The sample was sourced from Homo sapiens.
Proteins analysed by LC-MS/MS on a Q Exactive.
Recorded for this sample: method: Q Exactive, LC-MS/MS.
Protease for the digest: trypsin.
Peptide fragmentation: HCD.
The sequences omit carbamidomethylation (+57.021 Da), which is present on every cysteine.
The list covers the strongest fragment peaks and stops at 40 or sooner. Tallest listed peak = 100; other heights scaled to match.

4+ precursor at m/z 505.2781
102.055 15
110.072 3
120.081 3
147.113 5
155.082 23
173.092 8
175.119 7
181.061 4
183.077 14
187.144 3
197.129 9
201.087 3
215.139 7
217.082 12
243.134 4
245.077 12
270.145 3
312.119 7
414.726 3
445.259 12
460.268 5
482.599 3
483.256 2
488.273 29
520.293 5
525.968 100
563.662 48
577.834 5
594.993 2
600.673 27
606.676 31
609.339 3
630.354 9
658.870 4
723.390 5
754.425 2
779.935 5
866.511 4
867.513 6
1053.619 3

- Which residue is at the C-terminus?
  The residue is arginine (R).

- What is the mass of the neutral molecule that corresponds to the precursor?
  Take the m/z, subtract 1.00728, multiply what remains by 4, and you get 2017.083 Da.

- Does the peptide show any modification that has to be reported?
  No, nothing to report.

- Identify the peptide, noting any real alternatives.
  EAEILEVLRHPRDWVR
Estimated confidence: almost certain, 99%

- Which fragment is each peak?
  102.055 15 a1
110.072 3 imm. H
120.081 3 ?
147.113 5 ?
155.082 23 ?
173.092 8 a2
175.119 7 y1
181.061 4 ?
183.077 14 b2-H2O
187.144 3 ?
197.129 9 ?
201.087 3 b2
215.139 7 int EI-CO
217.082 12 ?
243.134 4 int EI
245.077 12 ?
270.145 3 ?
312.119 7 b3-H2O
414.726 3 y6++
445.259 12 y10+++
460.268 5 y3
482.599 3 ?
483.256 2 y7++
488.273 29 y11+++
520.293 5 ?
525.968 100 y12+++
563.662 48 y13+++
577.834 5 ?
594.993 2 ?
600.673 27 ?
606.676 31 y14+++
609.339 3 y9-NH3++
630.354 9 y15+++
658.870 4 y10-NH3++
723.390 5 y11-NH3++
754.425 2 ?
779.935 5 ?
866.511 4 ?
867.513 6 ?
1053.619 3 ?